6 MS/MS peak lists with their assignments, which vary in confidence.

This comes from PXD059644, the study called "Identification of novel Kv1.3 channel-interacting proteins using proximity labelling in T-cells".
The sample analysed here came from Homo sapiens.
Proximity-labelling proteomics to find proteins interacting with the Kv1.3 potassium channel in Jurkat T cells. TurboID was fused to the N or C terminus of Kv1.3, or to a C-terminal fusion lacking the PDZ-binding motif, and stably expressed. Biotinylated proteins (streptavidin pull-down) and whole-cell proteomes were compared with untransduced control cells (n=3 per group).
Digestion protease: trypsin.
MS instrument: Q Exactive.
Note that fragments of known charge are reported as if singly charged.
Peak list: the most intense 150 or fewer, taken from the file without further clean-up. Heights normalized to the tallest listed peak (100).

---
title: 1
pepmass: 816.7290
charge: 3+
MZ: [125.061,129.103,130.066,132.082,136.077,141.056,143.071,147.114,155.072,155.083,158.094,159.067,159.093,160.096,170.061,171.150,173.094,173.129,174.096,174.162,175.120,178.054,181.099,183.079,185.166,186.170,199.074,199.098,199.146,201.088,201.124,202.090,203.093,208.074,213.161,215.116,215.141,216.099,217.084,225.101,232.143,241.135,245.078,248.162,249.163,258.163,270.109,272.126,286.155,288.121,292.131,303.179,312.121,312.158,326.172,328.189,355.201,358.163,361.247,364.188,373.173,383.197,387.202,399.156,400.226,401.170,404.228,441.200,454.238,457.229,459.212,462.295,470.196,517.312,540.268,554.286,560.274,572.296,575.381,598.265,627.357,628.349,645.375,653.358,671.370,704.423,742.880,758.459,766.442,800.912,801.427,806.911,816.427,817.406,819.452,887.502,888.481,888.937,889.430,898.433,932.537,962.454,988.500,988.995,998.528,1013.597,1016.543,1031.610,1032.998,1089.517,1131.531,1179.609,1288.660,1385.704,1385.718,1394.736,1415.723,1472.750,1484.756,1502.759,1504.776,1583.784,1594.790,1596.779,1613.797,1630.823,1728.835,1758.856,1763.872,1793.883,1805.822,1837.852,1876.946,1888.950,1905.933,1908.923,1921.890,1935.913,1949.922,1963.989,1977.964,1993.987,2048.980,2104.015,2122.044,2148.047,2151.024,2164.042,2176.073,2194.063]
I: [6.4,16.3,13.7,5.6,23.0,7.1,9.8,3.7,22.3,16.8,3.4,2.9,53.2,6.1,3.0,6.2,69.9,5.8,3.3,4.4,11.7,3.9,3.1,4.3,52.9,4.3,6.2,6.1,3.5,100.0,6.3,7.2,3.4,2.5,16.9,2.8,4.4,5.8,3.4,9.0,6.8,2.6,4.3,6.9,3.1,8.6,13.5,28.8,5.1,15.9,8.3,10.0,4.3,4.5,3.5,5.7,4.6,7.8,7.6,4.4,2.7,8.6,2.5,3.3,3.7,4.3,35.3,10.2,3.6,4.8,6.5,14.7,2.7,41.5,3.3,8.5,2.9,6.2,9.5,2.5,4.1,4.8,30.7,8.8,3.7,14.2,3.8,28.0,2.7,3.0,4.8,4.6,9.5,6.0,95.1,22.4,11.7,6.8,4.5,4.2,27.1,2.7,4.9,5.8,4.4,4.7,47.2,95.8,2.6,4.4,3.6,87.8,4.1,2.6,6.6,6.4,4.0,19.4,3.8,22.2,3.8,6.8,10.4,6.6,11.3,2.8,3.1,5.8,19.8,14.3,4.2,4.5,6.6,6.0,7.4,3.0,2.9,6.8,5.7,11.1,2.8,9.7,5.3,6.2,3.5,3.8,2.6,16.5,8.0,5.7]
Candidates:
#1 GSLSPGGERAC[Carbamidomethyl]EGVPSAPQNPPQR, weak
Identified fragments:
158.094,y1-NH3
175.120,y1
286.155,y2-NH3
303.179,y2
1763.872,y16
1837.852,b19
1949.922,y18
2048.980,b21
2104.015,y20

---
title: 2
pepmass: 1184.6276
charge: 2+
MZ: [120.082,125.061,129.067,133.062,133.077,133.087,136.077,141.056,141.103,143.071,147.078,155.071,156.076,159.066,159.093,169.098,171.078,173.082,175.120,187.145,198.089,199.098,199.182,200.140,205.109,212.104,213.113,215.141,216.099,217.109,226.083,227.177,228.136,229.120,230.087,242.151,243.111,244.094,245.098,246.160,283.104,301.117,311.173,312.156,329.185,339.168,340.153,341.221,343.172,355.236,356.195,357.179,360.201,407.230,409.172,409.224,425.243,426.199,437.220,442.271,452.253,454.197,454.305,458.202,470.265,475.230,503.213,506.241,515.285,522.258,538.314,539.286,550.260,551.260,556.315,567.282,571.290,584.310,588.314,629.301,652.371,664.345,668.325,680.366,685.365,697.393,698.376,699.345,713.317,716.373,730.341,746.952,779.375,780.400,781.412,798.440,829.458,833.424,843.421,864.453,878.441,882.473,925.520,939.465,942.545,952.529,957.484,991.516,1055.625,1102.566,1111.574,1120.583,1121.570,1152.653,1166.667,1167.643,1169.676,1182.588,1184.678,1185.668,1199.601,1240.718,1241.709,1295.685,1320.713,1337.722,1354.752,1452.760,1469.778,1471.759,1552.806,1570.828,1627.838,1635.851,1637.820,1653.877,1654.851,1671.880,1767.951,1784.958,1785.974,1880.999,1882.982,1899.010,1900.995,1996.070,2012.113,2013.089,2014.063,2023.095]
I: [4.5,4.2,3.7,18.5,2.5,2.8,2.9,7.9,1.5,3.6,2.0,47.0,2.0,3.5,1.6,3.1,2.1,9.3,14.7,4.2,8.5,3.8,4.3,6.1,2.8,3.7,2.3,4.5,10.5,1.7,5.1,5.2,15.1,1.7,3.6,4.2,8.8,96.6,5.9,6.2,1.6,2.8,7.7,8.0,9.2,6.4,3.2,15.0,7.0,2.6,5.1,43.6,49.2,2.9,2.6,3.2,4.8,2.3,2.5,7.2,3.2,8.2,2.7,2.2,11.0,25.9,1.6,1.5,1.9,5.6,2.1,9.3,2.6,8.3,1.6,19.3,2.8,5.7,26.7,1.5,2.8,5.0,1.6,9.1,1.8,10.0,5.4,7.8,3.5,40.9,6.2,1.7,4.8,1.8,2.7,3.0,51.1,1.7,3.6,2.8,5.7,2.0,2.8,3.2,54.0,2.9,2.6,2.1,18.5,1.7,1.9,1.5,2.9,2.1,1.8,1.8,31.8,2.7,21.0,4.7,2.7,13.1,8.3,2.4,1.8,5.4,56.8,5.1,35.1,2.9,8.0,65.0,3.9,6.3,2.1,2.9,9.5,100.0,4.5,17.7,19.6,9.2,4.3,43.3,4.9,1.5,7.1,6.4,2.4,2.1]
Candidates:
#1 NQILNLTTDNANILLQIDNAR with an M+1 precursor, strong
Modified residues: none
Molecular formula: C100H171N31O35
Cleavages seen: 19 of 20
Identified fragments:
175.120,y1
187.145,LT-CO internal
199.182,IL-CO internal
200.140,LN-CO internal
215.141,LT internal
226.083,b2-NH3
227.177,IL internal
228.136,LN internal
229.120,ID internal
242.151,QI internal
243.111,b2
246.160,y2
301.117,DNA internal
311.173,NLT-H2O internal
329.185,NLT internal
339.168,b3-NH3
341.221,ILN internal
343.172,y3-NH3
355.236,QIL internal
356.195,b3
357.179,QID internal
360.201,y3
442.271,LNLT internal
452.253,b4-NH3
454.305,ILNL internal
458.202,y4-NH3
470.265,LQID internal
475.230,y4
571.290,y5-NH3
588.314,y5
699.345,y6-NH3
716.373,y6
829.458,y7
925.520,y8-NH3
942.545,y8
1055.625,y9
1152.653,y10-NH3
1169.676,y10
1240.718,y11
1337.722,y12-NH3
1354.752,y12
1452.760,y13-NH3
1469.778,y13
1552.806,y14-H2O
1570.828,y14
1653.877,y15-H2O
1654.851,y15-NH3
1671.880,y15
1767.951,y16-NH3
1784.958,y16
1785.974,y16 iso1
1880.999,y17-H2O
1899.010,y17

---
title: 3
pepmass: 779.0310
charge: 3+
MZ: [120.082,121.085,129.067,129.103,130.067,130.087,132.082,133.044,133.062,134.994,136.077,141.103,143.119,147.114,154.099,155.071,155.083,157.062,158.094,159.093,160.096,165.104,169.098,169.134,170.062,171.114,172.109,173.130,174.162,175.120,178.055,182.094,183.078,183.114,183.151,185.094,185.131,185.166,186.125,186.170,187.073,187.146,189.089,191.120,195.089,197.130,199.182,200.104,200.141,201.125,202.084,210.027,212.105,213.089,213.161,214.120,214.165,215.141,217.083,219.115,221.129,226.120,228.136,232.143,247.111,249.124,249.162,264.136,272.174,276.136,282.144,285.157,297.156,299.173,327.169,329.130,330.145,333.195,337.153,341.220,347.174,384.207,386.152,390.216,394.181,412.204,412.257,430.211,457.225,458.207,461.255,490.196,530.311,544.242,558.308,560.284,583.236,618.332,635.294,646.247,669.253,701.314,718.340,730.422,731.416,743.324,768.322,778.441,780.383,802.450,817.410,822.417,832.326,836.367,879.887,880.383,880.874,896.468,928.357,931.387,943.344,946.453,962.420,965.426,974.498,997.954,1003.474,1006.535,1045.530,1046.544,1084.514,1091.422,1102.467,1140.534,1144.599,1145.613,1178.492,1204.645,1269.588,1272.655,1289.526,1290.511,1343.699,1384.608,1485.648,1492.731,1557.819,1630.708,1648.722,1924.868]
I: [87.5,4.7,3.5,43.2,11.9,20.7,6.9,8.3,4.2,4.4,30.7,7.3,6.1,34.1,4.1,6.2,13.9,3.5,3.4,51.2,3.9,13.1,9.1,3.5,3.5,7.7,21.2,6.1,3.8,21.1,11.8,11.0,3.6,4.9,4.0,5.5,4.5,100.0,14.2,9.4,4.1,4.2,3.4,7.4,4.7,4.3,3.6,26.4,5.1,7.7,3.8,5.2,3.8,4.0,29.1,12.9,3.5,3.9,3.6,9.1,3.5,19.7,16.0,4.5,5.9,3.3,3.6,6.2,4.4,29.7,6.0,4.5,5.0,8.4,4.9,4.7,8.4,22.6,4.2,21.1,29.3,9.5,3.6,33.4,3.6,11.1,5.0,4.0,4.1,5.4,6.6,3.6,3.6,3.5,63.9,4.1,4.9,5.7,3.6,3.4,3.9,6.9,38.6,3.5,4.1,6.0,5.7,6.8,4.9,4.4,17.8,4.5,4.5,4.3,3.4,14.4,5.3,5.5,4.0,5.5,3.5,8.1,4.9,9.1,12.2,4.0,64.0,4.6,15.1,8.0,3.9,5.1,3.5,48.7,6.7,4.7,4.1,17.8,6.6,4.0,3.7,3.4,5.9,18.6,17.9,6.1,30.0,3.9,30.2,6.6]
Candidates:
#1 GLQMKC[Carbamidomethyl]VFC[Carbamidomethyl]HKTGATSGC[Carbamidomethyl]HR, weak
Identified fragments:
120.082,imm(F)
121.085,imm(F) iso1
133.044,imm(C(cam))
143.119,a2
158.094,y1-NH3
171.114,b2
175.120,y1
282.144,b3-NH3
299.173,b3
412.204,b4-H2O
430.211,b4
530.311,a5
558.308,b5
701.314,b6-NH3
718.340,b6
817.410,b7
880.383,y15-H2O^2

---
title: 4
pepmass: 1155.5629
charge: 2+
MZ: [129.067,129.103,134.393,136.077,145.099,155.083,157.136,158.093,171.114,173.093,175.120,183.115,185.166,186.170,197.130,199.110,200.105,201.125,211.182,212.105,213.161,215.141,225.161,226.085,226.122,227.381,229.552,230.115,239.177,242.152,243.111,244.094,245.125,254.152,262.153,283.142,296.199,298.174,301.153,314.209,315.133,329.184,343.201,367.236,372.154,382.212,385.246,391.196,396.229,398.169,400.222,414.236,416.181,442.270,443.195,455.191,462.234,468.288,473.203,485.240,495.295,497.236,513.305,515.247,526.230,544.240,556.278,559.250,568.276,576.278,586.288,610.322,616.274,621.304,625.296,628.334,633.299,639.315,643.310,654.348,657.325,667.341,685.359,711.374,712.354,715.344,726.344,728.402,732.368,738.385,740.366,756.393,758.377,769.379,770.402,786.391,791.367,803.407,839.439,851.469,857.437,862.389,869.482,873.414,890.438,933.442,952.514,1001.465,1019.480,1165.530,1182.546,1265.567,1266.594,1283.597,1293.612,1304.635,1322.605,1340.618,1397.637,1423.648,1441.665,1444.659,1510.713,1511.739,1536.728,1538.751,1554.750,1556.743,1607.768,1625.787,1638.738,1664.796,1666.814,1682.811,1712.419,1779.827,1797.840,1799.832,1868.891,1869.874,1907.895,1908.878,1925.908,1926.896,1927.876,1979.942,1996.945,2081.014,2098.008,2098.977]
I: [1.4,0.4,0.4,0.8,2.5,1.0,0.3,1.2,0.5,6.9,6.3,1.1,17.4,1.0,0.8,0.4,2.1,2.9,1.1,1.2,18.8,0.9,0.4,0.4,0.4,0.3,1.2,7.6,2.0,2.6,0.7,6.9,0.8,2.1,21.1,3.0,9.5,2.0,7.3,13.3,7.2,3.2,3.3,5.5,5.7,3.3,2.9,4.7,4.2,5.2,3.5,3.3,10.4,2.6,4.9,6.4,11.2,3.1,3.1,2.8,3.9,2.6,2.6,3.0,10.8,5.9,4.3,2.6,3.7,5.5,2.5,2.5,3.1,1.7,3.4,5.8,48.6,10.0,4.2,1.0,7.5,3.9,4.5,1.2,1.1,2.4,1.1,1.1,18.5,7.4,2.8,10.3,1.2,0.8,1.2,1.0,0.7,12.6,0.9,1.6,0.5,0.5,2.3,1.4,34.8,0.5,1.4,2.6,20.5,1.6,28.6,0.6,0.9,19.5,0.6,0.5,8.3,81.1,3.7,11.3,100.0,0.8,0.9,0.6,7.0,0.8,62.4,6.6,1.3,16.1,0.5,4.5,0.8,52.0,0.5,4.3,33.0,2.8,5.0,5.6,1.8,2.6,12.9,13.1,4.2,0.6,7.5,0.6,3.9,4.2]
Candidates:
#1 QASLLGDAINHGHTESM[Oxidation]ISAEL, weak
#2 QASLLGDANIHGHTESM[Oxidation]ISAEL, very weak
The peaks leave doubt about the order of one residue pair.
Identified fragments (top candidate):
200.105,b2
244.094,GDA internal
296.199,SLL-H2O internal
314.209,SLL internal
382.212,b4-H2O
385.246,ASLL internal
400.222,b4
455.191,HTES internal
495.295,b5-H2O
513.305,b5
667.341,b7-H2O
685.359,b7
728.402,a8
738.385,b8-H2O
756.393,b8
851.469,b9-H2O
862.389,y16-NH3^2
869.482,b9
1423.648,y13-H2O
1441.665,y13
1536.728,y14-H2O
1554.750,y14
1607.768,y15-H2O
1625.787,y15
1779.827,y17-H2O
1797.840,y17

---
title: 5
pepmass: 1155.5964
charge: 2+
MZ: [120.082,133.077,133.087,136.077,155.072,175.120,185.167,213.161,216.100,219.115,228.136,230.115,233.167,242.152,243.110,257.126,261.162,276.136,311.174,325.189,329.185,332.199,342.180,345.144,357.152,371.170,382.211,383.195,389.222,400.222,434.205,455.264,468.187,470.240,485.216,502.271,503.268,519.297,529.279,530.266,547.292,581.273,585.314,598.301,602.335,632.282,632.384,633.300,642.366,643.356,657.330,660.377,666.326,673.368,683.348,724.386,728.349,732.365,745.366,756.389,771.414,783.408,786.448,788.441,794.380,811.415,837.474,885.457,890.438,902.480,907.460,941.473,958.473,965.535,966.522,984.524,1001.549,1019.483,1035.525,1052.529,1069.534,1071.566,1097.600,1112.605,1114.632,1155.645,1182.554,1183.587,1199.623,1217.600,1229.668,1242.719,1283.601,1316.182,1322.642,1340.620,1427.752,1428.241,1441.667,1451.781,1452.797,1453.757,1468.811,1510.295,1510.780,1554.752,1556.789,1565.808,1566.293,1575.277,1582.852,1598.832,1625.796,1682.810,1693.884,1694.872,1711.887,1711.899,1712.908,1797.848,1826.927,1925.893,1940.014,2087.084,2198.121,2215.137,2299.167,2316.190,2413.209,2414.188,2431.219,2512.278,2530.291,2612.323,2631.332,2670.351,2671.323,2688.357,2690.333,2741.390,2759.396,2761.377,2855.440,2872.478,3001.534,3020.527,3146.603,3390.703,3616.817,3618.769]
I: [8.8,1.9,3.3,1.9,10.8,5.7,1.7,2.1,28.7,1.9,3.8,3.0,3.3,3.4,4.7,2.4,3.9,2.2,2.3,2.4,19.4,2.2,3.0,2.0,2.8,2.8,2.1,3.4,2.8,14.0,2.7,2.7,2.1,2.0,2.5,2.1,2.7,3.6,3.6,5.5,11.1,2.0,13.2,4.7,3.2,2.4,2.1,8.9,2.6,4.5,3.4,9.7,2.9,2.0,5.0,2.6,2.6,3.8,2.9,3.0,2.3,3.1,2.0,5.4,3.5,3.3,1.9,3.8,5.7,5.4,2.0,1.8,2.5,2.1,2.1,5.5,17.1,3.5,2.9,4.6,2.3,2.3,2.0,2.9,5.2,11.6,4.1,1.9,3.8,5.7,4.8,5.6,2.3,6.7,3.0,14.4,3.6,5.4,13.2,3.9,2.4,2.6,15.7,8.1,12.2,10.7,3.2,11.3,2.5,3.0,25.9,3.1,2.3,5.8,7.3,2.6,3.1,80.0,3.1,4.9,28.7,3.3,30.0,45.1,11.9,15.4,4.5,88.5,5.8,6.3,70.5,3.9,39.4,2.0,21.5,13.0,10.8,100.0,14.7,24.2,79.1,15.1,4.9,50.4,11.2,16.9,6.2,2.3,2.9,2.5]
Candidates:
#1 LQEEVESLRTELQRAHSER, strong
Modified residues: none
Molecular formula: C95H160N32O35
Precursor mass error: +2.5 ppm
Cleavages seen: 7 of 18
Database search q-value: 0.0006
Identified fragments:
175.120,y1
242.152,b2
728.349,b6
783.408,y13-NH3^2
1427.752,b12
1565.808,y13-NH3
1582.852,y13
1693.884,b14-H2O
1711.887,y14
1711.899,b14
1712.908,b14 iso1
1940.014,y16

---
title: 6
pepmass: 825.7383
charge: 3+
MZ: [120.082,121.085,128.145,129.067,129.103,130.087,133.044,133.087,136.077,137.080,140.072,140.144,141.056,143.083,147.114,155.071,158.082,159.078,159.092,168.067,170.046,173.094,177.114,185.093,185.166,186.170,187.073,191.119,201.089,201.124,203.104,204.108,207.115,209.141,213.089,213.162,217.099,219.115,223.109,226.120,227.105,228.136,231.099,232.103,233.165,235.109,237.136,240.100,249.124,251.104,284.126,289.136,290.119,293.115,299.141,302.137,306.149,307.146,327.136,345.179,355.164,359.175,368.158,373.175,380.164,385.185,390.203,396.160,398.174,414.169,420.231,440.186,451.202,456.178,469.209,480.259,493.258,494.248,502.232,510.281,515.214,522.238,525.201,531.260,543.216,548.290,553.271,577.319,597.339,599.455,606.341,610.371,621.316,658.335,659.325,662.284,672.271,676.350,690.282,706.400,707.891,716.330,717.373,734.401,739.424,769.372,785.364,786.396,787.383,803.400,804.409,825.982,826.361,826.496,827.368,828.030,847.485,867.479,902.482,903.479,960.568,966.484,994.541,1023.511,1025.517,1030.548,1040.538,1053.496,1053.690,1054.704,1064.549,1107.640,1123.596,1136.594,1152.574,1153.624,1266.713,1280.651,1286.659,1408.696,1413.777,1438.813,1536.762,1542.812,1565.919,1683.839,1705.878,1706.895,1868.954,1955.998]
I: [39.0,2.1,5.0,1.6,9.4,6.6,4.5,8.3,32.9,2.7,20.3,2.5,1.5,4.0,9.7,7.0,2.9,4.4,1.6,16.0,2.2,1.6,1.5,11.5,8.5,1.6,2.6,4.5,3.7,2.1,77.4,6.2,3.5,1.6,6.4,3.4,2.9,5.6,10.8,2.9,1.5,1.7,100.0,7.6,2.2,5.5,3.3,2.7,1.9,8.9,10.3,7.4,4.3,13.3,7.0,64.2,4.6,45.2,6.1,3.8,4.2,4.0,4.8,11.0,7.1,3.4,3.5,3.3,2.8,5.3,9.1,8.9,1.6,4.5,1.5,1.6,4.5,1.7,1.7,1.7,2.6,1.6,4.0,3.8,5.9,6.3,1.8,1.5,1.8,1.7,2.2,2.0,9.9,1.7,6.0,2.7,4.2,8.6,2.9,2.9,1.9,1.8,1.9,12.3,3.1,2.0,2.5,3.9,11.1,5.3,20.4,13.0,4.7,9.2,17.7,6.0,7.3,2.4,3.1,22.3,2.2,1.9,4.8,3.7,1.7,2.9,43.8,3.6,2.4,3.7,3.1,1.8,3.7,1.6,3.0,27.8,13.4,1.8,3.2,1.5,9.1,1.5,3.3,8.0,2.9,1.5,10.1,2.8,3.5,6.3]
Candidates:
#1 TEAAFSYYEFLLHVQQQIC[Carbamidomethyl]K, very strong
Modified residues: carbamidomethylation on C19
Molecular formula: C114H167N27O33S
Precursor mass error: -0.4 ppm
Cleavages seen: 18 of 19
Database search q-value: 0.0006
Identified fragments:
120.082,imm(F)
121.085,imm(F) iso1
129.103,y1-H2O
130.087,y1-NH3
133.044,imm(C(cam))
136.077,imm(Y)
137.080,imm(Y) iso1
143.083,AA internal
147.114,y1
173.094,EA-CO internal
191.119,AF-CO internal
201.089,EA internal
203.104,a2
204.108,a2 iso1
207.115,FS-CO internal
209.141,HV-CO internal
213.089,b2-H2O
217.099,FS-H2O internal
219.115,AF internal
223.109,SY-CO internal
228.136,VQ internal
231.099,b2
232.103,b2 iso1
235.109,FS internal
237.136,HV internal
251.104,SY internal
284.126,b3-H2O
289.136,y2-H2O
290.119,y2-NH3
293.115,YE internal
299.141,YY-CO internal
302.137,b3
306.149,AFS internal
307.146,y2
327.136,YY internal
345.179,a4
355.164,b4-H2O
373.175,b4
380.164,FSY-H2O internal
385.185,QQQ internal
390.203,EFL internal
396.160,SYY-H2O internal
398.174,FSY internal
414.169,SYY internal
420.231,y3
440.186,YEF internal
456.178,YYE internal
469.209,AFSY internal
493.258,HVQQ internal
502.232,b5-H2O
531.260,y4-NH3
543.216,SYYE internal
548.290,y4
553.271,YEFL internal
577.319,y9^2
659.325,y5-NH3
676.350,y5
787.383,y6-NH3
804.409,y6
903.479,y7
1023.511,y8-NH3
1040.538,y8
1136.594,y9-NH3
1153.624,y9
1266.713,y10
1413.777,y11
1542.812,y12
1705.878,y13
1706.895,y13 iso1
1868.954,y14
1955.998,y15